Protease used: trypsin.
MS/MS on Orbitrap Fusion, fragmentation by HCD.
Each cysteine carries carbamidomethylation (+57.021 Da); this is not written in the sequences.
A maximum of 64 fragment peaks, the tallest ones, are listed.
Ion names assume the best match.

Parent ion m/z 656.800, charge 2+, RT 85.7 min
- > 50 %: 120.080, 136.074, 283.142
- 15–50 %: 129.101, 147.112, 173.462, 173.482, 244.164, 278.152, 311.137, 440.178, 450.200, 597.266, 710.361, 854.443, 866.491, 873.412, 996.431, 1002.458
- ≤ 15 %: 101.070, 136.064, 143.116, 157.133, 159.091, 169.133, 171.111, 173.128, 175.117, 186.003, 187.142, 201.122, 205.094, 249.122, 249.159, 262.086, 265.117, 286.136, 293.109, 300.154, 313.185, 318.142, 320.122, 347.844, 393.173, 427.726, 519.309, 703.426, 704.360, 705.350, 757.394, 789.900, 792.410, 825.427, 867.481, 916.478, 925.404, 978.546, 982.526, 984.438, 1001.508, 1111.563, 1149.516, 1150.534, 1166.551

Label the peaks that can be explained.
mz,ion
136.07,immonium Y
283.14,a2+
120.08,immonium F
1002.46,y8+
873.41,y7+
311.14,b2+
597.27,y5+
278.15,y2+
710.36,y6+
129.10,y1-H2O+
147.11,y1+
440.18,b3+
450.20,y4+
1149.52,y9+
320.12,internal FGD
265.12,internal EY-CO
293.11,internal EY
984.44,y8-H2O+
393.17,y3+
205.09,internal FG

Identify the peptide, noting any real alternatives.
{"YFEYIFGDMK": 0.99}

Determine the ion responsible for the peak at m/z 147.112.
m/z 147.112 is y1+: the last residue (K), charge 1+.

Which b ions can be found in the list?
b2 and b3.

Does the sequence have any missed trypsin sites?
Zero.

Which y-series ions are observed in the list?
y1, y2, y3, y4, y5, y6, y7, y8 and y9.